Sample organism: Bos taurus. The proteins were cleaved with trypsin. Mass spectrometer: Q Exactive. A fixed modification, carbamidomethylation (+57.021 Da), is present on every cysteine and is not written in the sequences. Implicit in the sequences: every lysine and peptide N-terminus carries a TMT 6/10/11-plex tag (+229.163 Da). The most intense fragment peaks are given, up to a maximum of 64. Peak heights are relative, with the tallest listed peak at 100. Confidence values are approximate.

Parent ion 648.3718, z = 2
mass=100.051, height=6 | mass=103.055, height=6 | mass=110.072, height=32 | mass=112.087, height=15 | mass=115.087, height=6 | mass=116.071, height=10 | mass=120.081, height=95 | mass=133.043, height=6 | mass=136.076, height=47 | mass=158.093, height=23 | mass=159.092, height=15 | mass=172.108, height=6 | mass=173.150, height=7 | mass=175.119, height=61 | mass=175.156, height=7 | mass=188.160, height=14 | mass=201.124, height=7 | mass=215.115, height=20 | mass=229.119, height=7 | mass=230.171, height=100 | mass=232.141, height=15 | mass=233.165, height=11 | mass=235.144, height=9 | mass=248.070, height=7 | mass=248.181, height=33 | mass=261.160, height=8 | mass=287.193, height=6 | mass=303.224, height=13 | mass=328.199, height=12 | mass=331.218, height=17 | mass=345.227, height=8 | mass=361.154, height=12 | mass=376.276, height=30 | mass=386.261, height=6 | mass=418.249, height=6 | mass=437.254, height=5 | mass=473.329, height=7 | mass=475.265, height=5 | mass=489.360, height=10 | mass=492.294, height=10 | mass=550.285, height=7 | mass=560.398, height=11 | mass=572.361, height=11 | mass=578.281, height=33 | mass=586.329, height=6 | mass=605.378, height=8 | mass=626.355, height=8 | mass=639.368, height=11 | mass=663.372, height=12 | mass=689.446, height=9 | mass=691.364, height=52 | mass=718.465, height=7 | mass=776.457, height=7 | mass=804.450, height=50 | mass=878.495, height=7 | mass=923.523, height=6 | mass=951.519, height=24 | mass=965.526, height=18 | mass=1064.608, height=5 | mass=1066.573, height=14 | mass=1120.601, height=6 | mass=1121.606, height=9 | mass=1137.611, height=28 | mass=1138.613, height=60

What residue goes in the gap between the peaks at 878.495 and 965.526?
Here the gap is 87.031, a match for serine (S) with its residue mass of 87.032.

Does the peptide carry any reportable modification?
Modifications to report: none.

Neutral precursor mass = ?
Evaluating 2 × (m/z − 1.00728) gives 1294.729 Da.

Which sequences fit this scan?
TSCLLFLGR (confidence 99%)

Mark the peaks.
112.087 Imm-R-NH3; 120.081 Imm-F; 133.043 Imm-C(cam); 158.093 y1-NH3; 175.119 y1; 215.115 y2-NH3; 230.171 tag ion; 232.141 y2; 233.165 int. LF-CO; 248.070 int. SC; 261.160 int. LF; 303.224 a1; 328.199 y3-NH3; 331.218 b1; 345.227 y3; 361.154 int. SCL; 418.249 b2; 475.265 y4-NH3; 492.294 y4; 550.285 a3; 578.281 b3; 605.378 y5; 639.368 precursor-H2O 2+; 663.372 a4; 691.364 b4; 718.465 y6; 776.457 a5; 804.450 b5; 878.495 y7; 923.523 a6; 951.519 b6; 965.526 y8; 1064.608 b7

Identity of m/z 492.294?
The peak at m/z 492.294 is the ion y4, which here means the last 4 residues (FLGR), charge 1+.

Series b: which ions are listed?
b1, b2, b3, b4, b5, b6 and b7.

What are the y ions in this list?
y1, y2, y3, y4, y5, y6, y7 and y8.

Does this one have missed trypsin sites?
Missed sites: 0.